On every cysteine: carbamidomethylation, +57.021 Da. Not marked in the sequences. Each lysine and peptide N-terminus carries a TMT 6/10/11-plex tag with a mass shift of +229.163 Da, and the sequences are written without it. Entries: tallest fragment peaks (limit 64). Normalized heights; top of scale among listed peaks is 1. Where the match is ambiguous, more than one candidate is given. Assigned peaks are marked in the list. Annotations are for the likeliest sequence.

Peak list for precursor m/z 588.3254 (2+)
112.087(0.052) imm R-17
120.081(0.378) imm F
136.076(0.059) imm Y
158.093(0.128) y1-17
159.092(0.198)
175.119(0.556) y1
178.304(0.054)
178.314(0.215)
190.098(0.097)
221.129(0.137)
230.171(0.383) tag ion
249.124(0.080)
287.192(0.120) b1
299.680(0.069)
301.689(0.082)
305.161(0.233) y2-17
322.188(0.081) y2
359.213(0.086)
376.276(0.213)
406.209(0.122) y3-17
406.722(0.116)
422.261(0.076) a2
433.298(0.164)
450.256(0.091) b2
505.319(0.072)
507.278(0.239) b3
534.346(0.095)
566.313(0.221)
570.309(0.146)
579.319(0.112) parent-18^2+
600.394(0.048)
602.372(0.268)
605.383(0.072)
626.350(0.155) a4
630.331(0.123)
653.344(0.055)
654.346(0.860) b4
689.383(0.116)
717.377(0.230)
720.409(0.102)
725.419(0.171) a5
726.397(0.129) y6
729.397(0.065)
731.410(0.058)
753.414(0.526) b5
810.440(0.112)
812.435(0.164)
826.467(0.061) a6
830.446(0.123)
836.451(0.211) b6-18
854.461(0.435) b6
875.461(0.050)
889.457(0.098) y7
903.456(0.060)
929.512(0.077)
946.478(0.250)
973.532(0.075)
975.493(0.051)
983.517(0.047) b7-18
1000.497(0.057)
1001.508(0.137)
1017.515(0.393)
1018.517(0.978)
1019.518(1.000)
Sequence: GYGFVTFR
Reliability: confident, 99%
Modified residues: only the fixed ones | Precursor error: +2.1 ppm | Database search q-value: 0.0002

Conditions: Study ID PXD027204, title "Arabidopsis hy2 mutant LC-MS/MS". The analysed material came from Arabidopsis thaliana. Conditions of this sample: strain: Col-4; material: seedlings; genotype: wild type; medium: half-strength Murashige and Skoog, 1% sucrose, agar; fraction: 5. Peptides were generated by digestion with trypsin. Measured on Orbitrap Fusion Lumos (HCD).